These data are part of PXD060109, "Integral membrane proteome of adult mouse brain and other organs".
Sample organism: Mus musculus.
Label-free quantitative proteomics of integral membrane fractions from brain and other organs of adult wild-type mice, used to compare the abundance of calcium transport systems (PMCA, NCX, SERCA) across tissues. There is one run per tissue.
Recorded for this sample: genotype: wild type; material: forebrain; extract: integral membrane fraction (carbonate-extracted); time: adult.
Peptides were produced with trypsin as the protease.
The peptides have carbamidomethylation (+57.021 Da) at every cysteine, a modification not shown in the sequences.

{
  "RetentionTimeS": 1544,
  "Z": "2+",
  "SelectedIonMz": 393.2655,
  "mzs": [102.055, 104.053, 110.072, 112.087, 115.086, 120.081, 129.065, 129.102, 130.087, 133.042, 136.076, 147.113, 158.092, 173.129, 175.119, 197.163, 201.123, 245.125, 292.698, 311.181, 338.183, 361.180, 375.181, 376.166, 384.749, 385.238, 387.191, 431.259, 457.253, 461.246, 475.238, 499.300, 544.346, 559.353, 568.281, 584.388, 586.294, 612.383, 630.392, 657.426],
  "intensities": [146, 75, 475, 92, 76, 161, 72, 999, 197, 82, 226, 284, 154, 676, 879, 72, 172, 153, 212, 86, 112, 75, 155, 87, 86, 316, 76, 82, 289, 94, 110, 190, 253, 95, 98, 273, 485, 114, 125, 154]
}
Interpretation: KLLAAAAK - 90%
Mods: none
Formula: C36H68N10O9
Theoretical neutral mass: 784.5171 Da
Precursor error: -0.8 ppm
Explained intensity: 26%
From protein: Protein SERAC1 (Serac1, Q3U213)
Location: 104-111
Neutral mass: 784.516 Da
Interpreted peaks: 129.102 [y1-H2O], 147.113 [y1], 544.346 [y6], 130.087 [y1-NH3], 201.123 [y2-NH3], 657.426 [y7], 384.749 [parent-NH3 2+], 431.259 [y5]